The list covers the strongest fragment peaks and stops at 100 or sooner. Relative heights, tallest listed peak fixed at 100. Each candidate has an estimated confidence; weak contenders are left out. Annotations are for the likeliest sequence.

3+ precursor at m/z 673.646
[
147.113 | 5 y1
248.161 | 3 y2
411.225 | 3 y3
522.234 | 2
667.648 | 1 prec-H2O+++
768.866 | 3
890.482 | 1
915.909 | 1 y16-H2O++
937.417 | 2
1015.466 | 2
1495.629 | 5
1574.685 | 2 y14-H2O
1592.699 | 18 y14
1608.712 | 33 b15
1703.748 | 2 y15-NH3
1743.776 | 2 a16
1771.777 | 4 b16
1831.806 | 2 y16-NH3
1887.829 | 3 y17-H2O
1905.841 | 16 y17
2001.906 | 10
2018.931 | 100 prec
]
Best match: IGQQPQQPGAPPQQDYTK with a calcium ion in place of two protons (+37.947 Da) (unlocalised) (0.40)
Neutral mass: 2017.916 Da

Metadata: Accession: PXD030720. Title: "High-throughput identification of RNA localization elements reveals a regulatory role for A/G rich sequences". The sample was sourced from Mus musculus. Sample details: material: RNA pull-down eluate from differentiated neuronal cell lysate; extract: desthiobiotinylated RNA affinity purification. Digestion was done with trypsin. Instrument for these spectra: Q Exactive HF. Peaks come from MaxQuant's processed lists, in which most multiply charged fragments are given as 1+.